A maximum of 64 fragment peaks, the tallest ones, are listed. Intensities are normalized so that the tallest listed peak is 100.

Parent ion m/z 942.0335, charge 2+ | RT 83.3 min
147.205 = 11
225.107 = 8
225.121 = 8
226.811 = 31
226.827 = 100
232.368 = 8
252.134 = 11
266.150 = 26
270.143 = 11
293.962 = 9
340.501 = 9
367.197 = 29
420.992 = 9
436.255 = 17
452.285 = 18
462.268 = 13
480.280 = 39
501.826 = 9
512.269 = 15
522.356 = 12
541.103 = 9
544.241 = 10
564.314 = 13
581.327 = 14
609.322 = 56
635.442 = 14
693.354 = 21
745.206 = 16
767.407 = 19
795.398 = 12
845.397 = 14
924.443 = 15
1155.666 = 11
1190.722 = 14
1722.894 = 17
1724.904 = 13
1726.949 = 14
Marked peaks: b1 at 436.255, y2 at 522.356, b2 at 564.314, y3 at 635.442, b3 at 693.354, y8 at 1190.722
Candidates, best first: {"(tmtpro)-MQEPVLMDLAK(tmtpro)": 0.90}
Modifications: a TMTpro tag on the N-terminus and a TMTpro tag on K11
Chemical formula: C71[13C]14H145N15[15N]4O23S2
Mass error: -1.5 ppm
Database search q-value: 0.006
Protein: Uncharacterized protein (Bd3477, Q6MHR3)
Neutral mass: 1882.052 Da
Order not shown by the fragments: P4-D8, A10-K11

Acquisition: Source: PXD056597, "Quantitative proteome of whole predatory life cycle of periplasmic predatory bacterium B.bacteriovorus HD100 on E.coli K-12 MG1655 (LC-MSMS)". Origin (species): Bdellovibrio bacteriovorus HD100. Sample conditions: strain: HD100 and K-12 MG1655; material: cell pellet; genotype: wild type; medium: Ca/HEPES buffer. Digested with trypsin. Acquisition instrument: Orbitrap Fusion Lumos.